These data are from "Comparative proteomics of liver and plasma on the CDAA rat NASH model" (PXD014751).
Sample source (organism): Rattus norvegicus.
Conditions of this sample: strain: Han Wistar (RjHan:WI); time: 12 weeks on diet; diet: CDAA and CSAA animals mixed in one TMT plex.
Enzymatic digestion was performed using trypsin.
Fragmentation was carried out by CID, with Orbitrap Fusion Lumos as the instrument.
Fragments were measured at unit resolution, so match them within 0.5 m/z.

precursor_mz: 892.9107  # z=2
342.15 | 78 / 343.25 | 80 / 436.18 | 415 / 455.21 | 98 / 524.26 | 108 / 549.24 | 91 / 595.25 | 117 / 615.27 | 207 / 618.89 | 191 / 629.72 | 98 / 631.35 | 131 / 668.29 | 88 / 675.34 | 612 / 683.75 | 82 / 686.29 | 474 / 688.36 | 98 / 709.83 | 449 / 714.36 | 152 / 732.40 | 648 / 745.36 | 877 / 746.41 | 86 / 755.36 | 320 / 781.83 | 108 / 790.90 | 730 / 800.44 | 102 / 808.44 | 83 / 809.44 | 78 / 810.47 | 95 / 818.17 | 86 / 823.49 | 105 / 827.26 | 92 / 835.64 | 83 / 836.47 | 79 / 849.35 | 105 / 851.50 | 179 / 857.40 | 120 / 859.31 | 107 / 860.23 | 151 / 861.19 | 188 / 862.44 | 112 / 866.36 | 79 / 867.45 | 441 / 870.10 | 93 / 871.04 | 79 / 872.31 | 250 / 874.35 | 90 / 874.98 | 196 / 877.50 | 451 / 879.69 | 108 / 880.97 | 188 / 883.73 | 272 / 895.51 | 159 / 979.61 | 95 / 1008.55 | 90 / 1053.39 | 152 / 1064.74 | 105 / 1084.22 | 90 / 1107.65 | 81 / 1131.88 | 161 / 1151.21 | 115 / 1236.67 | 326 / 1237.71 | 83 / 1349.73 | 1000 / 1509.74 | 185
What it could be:
1) [+229.1629]-IC[+57.0215]QTYPDEIC[+57.0215]AW (high)
PTMs: a TMT 6/10/11-plex tag on the N-terminus, carbamidomethylation on C2 and carbamidomethylation on C10; Elemental formula: C76[13C]4H118N17[15N]O24S2; Calculated mass: 1783.8112 Da; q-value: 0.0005; Precursor neutral mass: 1783.807 Da; Stretches of unproven order: C2-Q3, P6-D7, A11-W12
Fragment annotation: b9 (1349.73), b4 (732.40), b5-H2O (877.50), a5 (867.45), y3 (436.18), b8 (1236.67), b10 (1509.74), b5 (895.51), b4-H2O (714.36), y8 (1053.39), b3 (631.35), y4 (549.24), b8 13C (1237.71), b7 (1107.65), b1 (343.25)